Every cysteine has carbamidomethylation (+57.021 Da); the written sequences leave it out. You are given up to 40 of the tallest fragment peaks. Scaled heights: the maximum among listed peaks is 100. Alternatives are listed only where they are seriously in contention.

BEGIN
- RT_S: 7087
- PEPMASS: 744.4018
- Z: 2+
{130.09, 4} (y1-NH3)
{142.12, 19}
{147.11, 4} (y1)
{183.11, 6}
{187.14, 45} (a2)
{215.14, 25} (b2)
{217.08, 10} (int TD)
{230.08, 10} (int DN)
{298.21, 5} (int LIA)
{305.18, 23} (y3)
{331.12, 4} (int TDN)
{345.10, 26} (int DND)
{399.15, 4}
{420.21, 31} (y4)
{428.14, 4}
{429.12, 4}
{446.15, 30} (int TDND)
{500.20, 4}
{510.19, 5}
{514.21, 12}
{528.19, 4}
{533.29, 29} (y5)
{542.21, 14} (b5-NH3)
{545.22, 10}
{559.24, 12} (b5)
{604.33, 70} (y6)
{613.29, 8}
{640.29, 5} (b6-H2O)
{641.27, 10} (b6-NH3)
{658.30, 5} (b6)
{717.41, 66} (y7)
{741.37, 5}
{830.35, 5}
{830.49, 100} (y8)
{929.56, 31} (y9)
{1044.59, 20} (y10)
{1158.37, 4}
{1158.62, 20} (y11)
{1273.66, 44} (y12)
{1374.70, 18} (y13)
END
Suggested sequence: ITDNDVLIAIDSAK - very strong, 99%
PTMs: none
Formula: C64H110N16O24
Mass error: +0.8 ppm
Matched intensity: 88%
Cleavages seen: 12 of 13
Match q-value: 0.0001
Residues whose order the peaks leave open: S12-A13

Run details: Peptides were generated by digestion with trypsin. Mass spectrometer: Q Exactive Plus.